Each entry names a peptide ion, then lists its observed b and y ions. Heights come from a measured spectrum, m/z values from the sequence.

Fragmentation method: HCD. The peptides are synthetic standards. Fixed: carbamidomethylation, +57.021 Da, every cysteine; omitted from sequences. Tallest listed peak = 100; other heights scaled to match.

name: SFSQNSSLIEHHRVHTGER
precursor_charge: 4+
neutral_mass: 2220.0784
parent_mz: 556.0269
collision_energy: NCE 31
mz: [175.119, 235.108, 322.140, 361.183, 376.864, 427.733, 457.573, 462.231, 495.267, 496.263, 524.278, 553.289, 564.792, 591.303, 629.313, 633.989, 639.982, 663.000, 685.855, 712.023, 742.397, 785.914, 829.430, 886.451]
y: [10, 31, 2, 1, 4, 5, 4, 1, 2, 12, 7, 18, 18, 37, 34, 8, 4, 100, 37, 2, 22, 35, 37, 74]
annotation: ["y1+", "b2+", "b3+", "y3+", "y9+++", "y7++", "y11+++", "y4+", "y12+++", "y8++", "y13+++", "y14+++", "y9++", "y15+++", "y10++", "y16+++", "b17+++", "y17+++", "y11++", "y18+++", "y12++", "y13++", "y14++", "y15++"]

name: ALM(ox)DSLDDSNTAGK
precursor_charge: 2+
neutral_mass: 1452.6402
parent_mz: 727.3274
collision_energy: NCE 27
mz: [147.113, 185.128, 204.134, 275.171, 332.164, 376.219, 447.191, 490.262, 534.223, 577.294, 635.267, 647.307, 691.809, 692.321, 762.334, 807.348, 877.361, 920.432, 964.393, 1007.464, 1078.436, 1122.491, 1179.483, 1250.521, 1269.526]
y: [5, 22, 28, 19, 32, 11, 18, 8, 22, 21, 100, 8, 21, 39, 6, 93, 4, 62, 2, 54, 2, 95, 3, 2, 25]
annotation: ["y1+", "b2+", "y2+", "y3+", "b3+", "y4+", "b4+", "y5+", "b5+", "y6+", "y12++", "b6+", "y13++", "y7+", "b7+", "y8+", "b8+", "y9+", "b9+", "y10+", "b10+", "y11+", "b11+", "b12+", "y12+"]

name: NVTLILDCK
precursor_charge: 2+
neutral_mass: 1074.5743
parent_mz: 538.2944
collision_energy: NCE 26
mz: [147.113, 214.119, 307.143, 315.166, 381.215, 422.170, 428.250, 431.739, 481.273, 535.254, 541.334, 648.339, 654.419, 761.423, 862.470, 961.539]
y: [1, 34, 15, 9, 1, 10, 4, 2, 1, 19, 3, 26, 1, 21, 100, 1]
annotation: ["y1+", "b2+", "y2+", "b3+", "y6++", "y3+", "b4+", "y7++", "y8++", "y4+", "b5+", "y5+", "b6+", "y6+", "y7+", "y8+"]

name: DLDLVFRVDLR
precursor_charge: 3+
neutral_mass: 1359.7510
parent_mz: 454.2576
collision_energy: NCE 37
mz: [175.119, 229.118, 288.203, 344.145, 403.230, 403.238, 452.772, 502.298, 509.314, 566.827]
y: [27, 22, 100, 4, 8, 8, 6, 4, 12, 16]
annotation: ["y1+", "b2+", "y2+", "b3+", "y3+", "y6++", "y7++", "y4+", "y8++", "y9++"]